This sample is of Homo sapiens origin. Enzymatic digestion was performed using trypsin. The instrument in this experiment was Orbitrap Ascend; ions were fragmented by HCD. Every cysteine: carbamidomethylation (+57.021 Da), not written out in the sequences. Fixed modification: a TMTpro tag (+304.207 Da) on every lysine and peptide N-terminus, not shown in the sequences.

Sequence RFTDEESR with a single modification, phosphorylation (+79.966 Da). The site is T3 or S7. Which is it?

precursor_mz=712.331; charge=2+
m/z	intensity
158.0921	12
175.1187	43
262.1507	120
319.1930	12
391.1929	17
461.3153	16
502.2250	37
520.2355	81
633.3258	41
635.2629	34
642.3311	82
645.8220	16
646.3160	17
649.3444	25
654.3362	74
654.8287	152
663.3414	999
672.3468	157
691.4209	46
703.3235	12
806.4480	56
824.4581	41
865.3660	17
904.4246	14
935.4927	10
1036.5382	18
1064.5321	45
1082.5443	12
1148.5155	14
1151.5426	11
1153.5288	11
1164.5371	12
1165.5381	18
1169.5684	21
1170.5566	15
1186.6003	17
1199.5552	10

T3 is the site: RFT(+79.97)DEESR. A fit to y2 at 262.1507, y4 at 520.2355 and y5 at 635.2629 is obtained with T3 and not with S7.

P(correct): 0.99
Marked peaks: 175.1187 y1; 262.1507 y2; 391.1929 y3; 520.2355 y4; 635.2629 y5; 461.3153 b1; 904.4246 b4; 158.0921 y1-17; 502.2250 y4-18; 865.3660 y7-98; 691.4209 b3-98; 806.4480 b4-98; 935.4927 b5-98; 1064.5321 b6-98; 663.3414 precursor-98^2; 703.3235 precursor-18^2